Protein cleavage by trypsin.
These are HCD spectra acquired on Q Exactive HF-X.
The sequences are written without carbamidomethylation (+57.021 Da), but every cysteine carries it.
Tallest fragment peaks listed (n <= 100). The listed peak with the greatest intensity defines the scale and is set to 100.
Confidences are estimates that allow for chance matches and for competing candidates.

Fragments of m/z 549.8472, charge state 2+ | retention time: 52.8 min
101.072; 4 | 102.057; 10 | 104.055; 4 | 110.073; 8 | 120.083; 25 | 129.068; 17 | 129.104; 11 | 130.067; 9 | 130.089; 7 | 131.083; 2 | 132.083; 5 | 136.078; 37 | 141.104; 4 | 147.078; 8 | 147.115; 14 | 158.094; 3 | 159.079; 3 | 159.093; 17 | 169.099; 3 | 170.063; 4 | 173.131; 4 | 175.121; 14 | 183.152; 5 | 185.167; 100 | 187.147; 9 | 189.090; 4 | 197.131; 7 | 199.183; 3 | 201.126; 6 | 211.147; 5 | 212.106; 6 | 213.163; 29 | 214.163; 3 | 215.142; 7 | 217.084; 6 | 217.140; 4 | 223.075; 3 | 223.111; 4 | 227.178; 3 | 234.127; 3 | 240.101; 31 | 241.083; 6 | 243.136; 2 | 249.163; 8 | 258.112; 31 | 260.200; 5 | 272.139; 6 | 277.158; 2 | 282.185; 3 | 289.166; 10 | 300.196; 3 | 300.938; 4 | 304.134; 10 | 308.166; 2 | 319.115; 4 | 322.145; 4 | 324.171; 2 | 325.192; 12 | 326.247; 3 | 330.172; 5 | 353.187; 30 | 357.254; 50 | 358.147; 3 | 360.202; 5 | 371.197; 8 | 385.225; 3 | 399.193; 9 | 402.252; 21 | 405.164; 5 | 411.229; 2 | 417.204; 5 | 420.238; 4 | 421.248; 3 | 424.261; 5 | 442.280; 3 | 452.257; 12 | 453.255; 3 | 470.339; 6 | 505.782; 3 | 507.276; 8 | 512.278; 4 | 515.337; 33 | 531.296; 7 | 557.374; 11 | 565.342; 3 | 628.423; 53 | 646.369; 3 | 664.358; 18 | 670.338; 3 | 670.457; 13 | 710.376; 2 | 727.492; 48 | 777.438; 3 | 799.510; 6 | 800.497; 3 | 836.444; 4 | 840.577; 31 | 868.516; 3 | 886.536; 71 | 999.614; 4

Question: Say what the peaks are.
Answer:
| m/z | ion |
|---|---|
| 102.057 | imm. E |
| 129.104 | y1-H2O |
| 130.089 | y1-NH3 |
| 147.115 | y1 |
| 185.167 | a2 |
| 213.163 | b2 |
| 260.200 | y2 |
| 282.185 | b3-H2O |
| 300.196 | b3 |
| 330.172 | int. ISE |
| 357.254 | y3 |
| 411.229 | b4-H2O |
| 417.204 | int. SEIS |
| 470.339 | y4 |
| 557.374 | y5 |
| 670.457 | y6 |
| 799.510 | y7 |
| 886.536 | y8 |
| 999.614 | y9 |

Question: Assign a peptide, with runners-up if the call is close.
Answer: VISEISLPIK
Match probability: 90%
Probably co-isolated: EQIVLLLNR [z=2] - y1 175.121, b2 258.112, y2 289.166, b3 371.197, y3 402.252, y4 515.337, y5 628.423, y6 727.492, y7 840.577